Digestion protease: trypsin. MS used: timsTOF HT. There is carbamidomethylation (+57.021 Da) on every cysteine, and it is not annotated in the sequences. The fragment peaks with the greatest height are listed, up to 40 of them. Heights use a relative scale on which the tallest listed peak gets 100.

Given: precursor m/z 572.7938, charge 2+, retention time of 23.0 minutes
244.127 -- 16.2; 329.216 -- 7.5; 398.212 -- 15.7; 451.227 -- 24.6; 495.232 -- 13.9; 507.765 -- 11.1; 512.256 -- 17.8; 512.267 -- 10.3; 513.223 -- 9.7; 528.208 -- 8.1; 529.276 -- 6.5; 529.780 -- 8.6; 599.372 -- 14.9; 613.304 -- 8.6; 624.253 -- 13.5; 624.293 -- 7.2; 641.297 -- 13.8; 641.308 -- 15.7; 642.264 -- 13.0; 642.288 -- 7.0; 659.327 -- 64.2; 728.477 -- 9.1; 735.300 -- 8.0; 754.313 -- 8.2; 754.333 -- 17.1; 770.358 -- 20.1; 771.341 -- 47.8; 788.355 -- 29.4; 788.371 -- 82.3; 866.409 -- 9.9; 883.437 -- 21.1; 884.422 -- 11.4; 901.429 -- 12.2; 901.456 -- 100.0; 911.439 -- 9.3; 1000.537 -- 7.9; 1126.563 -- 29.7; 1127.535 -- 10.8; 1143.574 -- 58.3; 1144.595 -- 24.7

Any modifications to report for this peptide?
Modifications to report: none.

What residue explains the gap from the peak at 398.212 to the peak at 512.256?
The gap amounts to 114.044; the matching residue is asparagine (N) at residue mass 114.043.

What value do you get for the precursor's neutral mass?
1143.573 Da, found by subtracting 1.00728 from the m/z and multiplying the difference by 2.

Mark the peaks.
398.212 = y3, 512.256 = y4, 659.327 = y5, 788.371 = y6, 901.456 = y7, 451.227 = y7++, 1000.537 = y8, 529.276 = y9++, 244.127 = b3, 884.422 = b8, 495.232 = y4-NH3, 642.288 = y5-NH3, 770.358 = y6-H2O, 771.341 = y6-NH3, 883.437 = y7-H2O, 866.409 = b8-H2O, 513.223 = internal-FNHN, 529.780 = y9++ M+1

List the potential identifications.
1. SGVIEFNHNK (near certain)

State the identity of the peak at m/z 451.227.
The peak at m/z 451.227 is the ion y7++, which here means the last 7 residues (IEFNHNK), charge 2+.

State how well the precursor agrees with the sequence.
The calculated m/z comes out at 572.7909, for an error of +5.0 ppm.